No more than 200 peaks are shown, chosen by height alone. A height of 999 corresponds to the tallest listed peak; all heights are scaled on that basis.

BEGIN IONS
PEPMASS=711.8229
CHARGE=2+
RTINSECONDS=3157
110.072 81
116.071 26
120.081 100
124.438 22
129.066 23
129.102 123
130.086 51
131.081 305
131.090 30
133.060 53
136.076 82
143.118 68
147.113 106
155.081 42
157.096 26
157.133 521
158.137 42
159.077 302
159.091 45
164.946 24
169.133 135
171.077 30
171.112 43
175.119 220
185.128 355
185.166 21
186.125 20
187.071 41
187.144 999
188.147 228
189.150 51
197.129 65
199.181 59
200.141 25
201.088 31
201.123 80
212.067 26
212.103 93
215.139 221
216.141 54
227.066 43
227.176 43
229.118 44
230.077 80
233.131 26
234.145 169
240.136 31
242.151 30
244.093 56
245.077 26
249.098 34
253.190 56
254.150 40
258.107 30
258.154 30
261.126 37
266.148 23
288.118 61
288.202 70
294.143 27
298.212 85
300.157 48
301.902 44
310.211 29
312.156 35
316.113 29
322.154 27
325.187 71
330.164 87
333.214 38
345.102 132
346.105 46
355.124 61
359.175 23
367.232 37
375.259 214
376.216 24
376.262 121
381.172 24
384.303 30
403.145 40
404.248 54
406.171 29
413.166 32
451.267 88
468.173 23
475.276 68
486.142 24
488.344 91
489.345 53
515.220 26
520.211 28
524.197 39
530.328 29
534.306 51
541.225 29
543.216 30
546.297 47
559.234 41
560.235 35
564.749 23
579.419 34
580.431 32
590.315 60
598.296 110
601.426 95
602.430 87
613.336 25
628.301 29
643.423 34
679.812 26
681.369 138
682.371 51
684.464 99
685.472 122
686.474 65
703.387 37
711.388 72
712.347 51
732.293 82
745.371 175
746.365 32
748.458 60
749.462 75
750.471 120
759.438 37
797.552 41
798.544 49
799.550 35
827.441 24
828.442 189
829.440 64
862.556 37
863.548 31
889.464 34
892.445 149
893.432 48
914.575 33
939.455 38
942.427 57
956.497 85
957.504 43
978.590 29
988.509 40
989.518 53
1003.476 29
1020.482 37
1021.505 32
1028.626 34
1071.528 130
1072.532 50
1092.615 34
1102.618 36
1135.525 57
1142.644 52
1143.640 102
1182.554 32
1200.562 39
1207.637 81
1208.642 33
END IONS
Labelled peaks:
mz,ion
131.081,a2
159.077,b2
175.119,y1
828.442,y6-64
745.371,y5
892.445,y6
681.369,y5-64
1071.528,y8-64
598.296,y4
120.081,imm F
451.267,y3
956.497,y7-64
136.076,imm Y
288.202,y2
829.440,y6-64 iso1
288.118,b3
1135.525,y8
682.371,y5-64 iso1
534.306,y4-64
1072.532,y8-64 iso1
957.504,y7-64 iso1
403.145,b4
1200.562,y9-64
1020.482,y7
1003.476,y7-17
Possible identities:
- SAEDQFFM[Oxidation]YLR | 0.99
PTMs: oxidation on M8 | Elemental formula: C64H91N15O20S | Calculated monoisotopic mass: 1421.6286 Da | Precursor mass error: +1.9 ppm | Backbone bonds with an ion: 9 of 10 | Measured neutral mass: 1421.631 Da

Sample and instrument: The digesting enzyme was trypsin. Data were collected with HCD fragmentation on Q Exactive.